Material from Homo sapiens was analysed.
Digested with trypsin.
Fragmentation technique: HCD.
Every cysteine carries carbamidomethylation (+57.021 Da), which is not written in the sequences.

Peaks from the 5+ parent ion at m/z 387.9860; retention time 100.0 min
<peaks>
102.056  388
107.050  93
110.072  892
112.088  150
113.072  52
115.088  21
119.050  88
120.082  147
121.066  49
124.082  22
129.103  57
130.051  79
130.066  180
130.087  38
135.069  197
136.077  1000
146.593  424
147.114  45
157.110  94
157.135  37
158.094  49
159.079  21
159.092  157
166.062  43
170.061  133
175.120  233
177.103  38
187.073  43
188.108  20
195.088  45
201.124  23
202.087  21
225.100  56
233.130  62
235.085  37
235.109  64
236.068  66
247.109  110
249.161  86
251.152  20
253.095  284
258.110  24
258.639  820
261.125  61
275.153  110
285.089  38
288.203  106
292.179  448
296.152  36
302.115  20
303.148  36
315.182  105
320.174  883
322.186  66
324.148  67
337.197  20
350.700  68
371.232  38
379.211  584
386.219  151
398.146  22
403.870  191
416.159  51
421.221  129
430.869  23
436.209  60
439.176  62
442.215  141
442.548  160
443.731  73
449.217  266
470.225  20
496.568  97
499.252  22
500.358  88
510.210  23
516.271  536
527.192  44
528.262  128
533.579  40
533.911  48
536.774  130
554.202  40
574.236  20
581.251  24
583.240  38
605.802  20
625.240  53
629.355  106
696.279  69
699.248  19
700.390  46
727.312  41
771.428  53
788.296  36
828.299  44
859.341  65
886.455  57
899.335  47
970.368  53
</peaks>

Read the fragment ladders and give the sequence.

For the precursor at m/z 387.9860 in charge state 5+, the neutral mass is 1934.894 Da.

From a start of water plus a proton (19.018), the y ions read from the C-terminal end:
y1 175.120: +156.102 = R
y2 322.186: +147.066 = F
y3 379.211: +57.025 = G
y4 516.271: +137.060 = H
y5 629.355: +113.084 = L/I
y6 700.390: +71.035 = A
y7 771.428: +71.038 = A
y8 886.455: +115.027 = D
Last y ion to whole peptide (MH+): 1049.45 = an unread stretch

The b ladder begins at 1.007 (a proton) and is read from the N-terminus:
b2 320.174: +319.167 = maybe R + Y; order not shown
b3 449.217: +129.043 = E
b5 727.312: +278.095 = maybe D + Y, or F + M, or M + M(+15.99); order not shown

Given the precursor mass, the b ion at 727.312 and the y ion at 886.455 break bonds that are 323.14 apart: maybe H + W; order not shown

Result: {319.167}E{278.095}{323.14}DAALHGFR, incomplete where a mass is shown. L is written for L/I.

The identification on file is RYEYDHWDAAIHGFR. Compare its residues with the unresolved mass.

The gap of 319.167 is RY, calculated 319.164.
The gap of 278.095 is YD, calculated 278.090.
The gap of 323.14 is HW, calculated 323.138.
Whole peptide: calculated 1934.881 Da, measured 1934.894.

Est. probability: 0.99
Labelled peaks: 175.120: y1, 322.186: y2, 379.211: y3, 516.271: y4, 258.639: y4^2, 629.355: y5, 315.182: y5^2, 700.390: y6, 350.700: y6^2, 771.428: y7, 386.219: y7^2, 886.455: y8, 443.731: y8^2, 536.774: y9^2, 403.870: y10^3, 442.215: y11^3, 496.568: y12^3, 320.174: b2, 449.217: b3, 727.312: b5, 583.240: b8^2, 157.110: y1-18, 158.094: y1-17, 528.262: y9-17^2, 303.148: b2-17, 574.236: b8-18^2, 292.179: a2, 421.221: a3, 159.079: internal-DA-28, 187.073: internal-DA, 195.088: internal-HG, 225.100: internal-DH-28, 251.152: internal-IH, 253.095: internal-DH, 258.110: internal-DAA, 296.152: internal-HW-28, 302.115: internal-WD, 324.148: internal-HW, 416.159: internal-YDH, 439.176: internal-DHW, 510.210: internal-HWDA, 554.202: internal-DHWD, 102.056: immonium E, 110.072: immonium H, 112.088: immonium R-17, 120.082: immonium F, 136.077: immonium Y, 159.092: immonium W, 442.548: y11^3 13C